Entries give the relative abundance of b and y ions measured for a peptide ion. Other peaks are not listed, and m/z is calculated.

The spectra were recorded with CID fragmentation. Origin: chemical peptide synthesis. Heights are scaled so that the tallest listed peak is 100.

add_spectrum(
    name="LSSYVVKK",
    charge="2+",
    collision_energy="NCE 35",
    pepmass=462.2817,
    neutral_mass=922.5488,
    ms2=[(723.440, 100, "y(6)"), (405.740, 64, "y(7)^2+"), (810.472, 43, "y(7)"), (362.224, 37, "y(6)^2+"), (636.408, 25, "y(5)"), (201.123, 23, "b(2)"), (374.276, 17, "y(3)"), (473.345, 16, "y(4)"), (649.356, 13, "b(6)"), (777.451, 13, "b(7)"), (147.113, 12, "y(1)"), (451.219, 11, "b(4)"), (275.208, 9, "y(2)"), (550.287, 7, "b(5)"), (288.155, 2, "b(3)"), (318.708, 2, "y(5)^2+"), (389.229, 2, "b(7)^2+")]
)

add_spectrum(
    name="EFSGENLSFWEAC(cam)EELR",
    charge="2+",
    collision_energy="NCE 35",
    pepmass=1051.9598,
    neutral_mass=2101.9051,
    ms2=[(1326.564, 100, "b(11)"), (1092.478, 84, "y(8)"), (777.341, 60, "b(7)"), (906.399, 59, "y(7)"), (1239.546, 43, "y(9)"), (706.319, 31, "y(5)"), (913.904, 24, "y(15)^2+"), (1011.442, 14, "b(9)"), (1439.662, 14, "y(11)"), (1553.705, 13, "y(12)"), (546.288, 11, "y(4)"), (1197.521, 11, "b(10)"), (864.373, 8, "b(8)"), (1397.601, 8, "b(12)"), (417.246, 5, "y(3)"), (870.388, 5, "y(14)^2+"), (987.439, 4, "y(16)^2+"), (1557.631, 4, "b(13)"), (550.214, 3, "b(5)"), (664.257, 3, "b(6)"), (1686.674, 3, "b(14)"), (1928.801, 3, "b(16)"), (1682.748, 2, "y(13)"), (1739.769, 2, "y(14)"), (1815.717, 2, "b(15)"), (720.335, 1, "y(11)^2+")]
)

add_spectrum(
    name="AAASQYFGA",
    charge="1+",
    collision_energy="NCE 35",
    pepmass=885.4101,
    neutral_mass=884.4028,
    ms2=[(739.341, 100, "b(7)"), (592.273, 45, "b(6)"), (796.362, 44, "b(8)"), (672.299, 14, "y(6)"), (743.336, 11, "y(7)"), (429.209, 10, "b(5)"), (585.267, 8, "y(5)"), (457.208, 5, "y(4)"), (814.373, 4, "y(8)")]
)

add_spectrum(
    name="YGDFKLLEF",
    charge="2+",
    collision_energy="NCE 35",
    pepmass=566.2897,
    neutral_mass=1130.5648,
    ms2=[(966.493, 100, "b(8)"), (837.451, 58, "b(7)"), (483.187, 47, "b(4)"), (911.487, 21, "y(7)"), (166.086, 16, "y(1)"), (484.758, 16, "y(8)^2+"), (796.460, 14, "y(6)"), (968.509, 12, "y(8)"), (336.119, 11, "b(3)"), (649.392, 11, "y(5)"), (724.366, 11, "b(6)"), (295.129, 10, "y(2)"), (521.297, 10, "y(4)"), (611.282, 10, "b(5)"), (221.092, 8, "b(2)"), (408.213, 4, "y(3)"), (419.229, 4, "b(7)^2+"), (456.247, 3, "y(7)^2+"), (362.687, 2, "b(6)^2+"), (398.734, 1, "y(6)^2+")]
)

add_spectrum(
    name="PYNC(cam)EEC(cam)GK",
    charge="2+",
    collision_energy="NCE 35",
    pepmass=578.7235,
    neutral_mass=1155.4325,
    ms2=[(896.324, 100, "y(7)"), (261.123, 19, "b(2)"), (782.281, 18, "y(6)"), (1059.387, 18, "y(8)"), (364.165, 15, "y(3)"), (535.197, 14, "b(4)"), (493.208, 11, "y(4)"), (530.197, 11, "y(8)^2+"), (622.250, 10, "y(5)"), (375.166, 9, "b(3)"), (793.282, 9, "b(6)"), (664.240, 5, "b(5)"), (1010.334, 5, "b(8)"), (204.134, 4, "y(2)"), (953.313, 3, "b(7)"), (448.665, 2, "y(7)^2+")]
)

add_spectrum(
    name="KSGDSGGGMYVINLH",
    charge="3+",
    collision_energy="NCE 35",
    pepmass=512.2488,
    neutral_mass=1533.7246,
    ms2=[(496.288, 100, "y(4)"), (595.356, 54, "y(5)"), (379.713, 43, "y(6)^2+"), (470.695, 37, "b(10)^2+"), (520.229, 29, "b(11)^2+"), (383.204, 28, "y(3)"), (777.320, 28, "b(9)"), (758.420, 25, "y(6)"), (298.182, 20, "y(5)^2+"), (940.383, 17, "b(10)"), (389.163, 14, "b(9)^2+"), (576.771, 12, "b(12)^2+"), (156.077, 9, "y(1)"), (646.279, 9, "b(8)"), (690.335, 9, "b(14)^2+"), (473.744, 8, "y(8)^2+"), (703.822, 8, "y(14)^2+"), (248.648, 5, "y(4)^2+"), (445.234, 5, "y(7)^2+"), (475.215, 5, "b(5)"), (502.255, 5, "y(9)^2+"), (631.795, 5, "y(12)^2+"), (633.793, 5, "b(13)^2+"), (269.161, 3, "y(2)"), (388.183, 3, "b(4)"), (589.258, 3, "b(7)"), (660.306, 3, "y(13)^2+"), (1039.451, 3, "b(11)"), (530.766, 2, "y(10)^2+"), (574.282, 2, "y(11)^2+")]
)

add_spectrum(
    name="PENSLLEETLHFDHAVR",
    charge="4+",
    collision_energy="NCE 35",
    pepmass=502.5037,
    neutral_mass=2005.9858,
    ms2=[(677.331, 100, "y(11)^2+"), (612.810, 61, "y(10)^2+"), (733.873, 41, "y(12)^2+"), (548.288, 37, "y(9)^2+"), (541.262, 34, "b(5)"), (489.584, 22, "y(12)^3+"), (428.178, 16, "b(4)"), (441.222, 16, "y(7)^2+"), (654.346, 15, "b(6)"), (482.283, 12, "y(4)"), (408.876, 11, "y(10)^3+"), (451.890, 11, "y(11)^3+"), (341.146, 10, "b(3)"), (637.318, 10, "y(16)^3+"), (744.379, 10, "y(6)"), (763.362, 8, "b(13)^2+"), (227.103, 7, "b(2)"), (372.693, 7, "y(6)^2+"), (241.645, 6, "y(4)^2+"), (345.224, 6, "y(3)"), (554.930, 6, "b(14)^3+"), (632.314, 6, "b(11)^2+"), (783.388, 6, "b(7)"), (274.187, 5, "y(2)"), (365.861, 5, "y(9)^3+"), (594.304, 5, "y(15)^3+"), (175.119, 4, "y(1)"), (597.310, 4, "y(5)"), (299.159, 3, "y(5)^2+"), (556.290, 3, "y(14)^3+"), (790.415, 3, "y(13)^2+"), (890.952, 3, "y(15)^2+"), (173.116, 2, "y(3)^2+"), (294.484, 2, "y(7)^3+"), (332.179, 2, "y(8)^3+"), (527.279, 2, "y(13)^3+"), (578.609, 2, "b(15)^3+"), (881.438, 2, "y(7)"), (199.775, 1, "y(5)^3+"), (705.849, 1, "b(12)^2+"), (833.931, 1, "y(14)^2+")]
)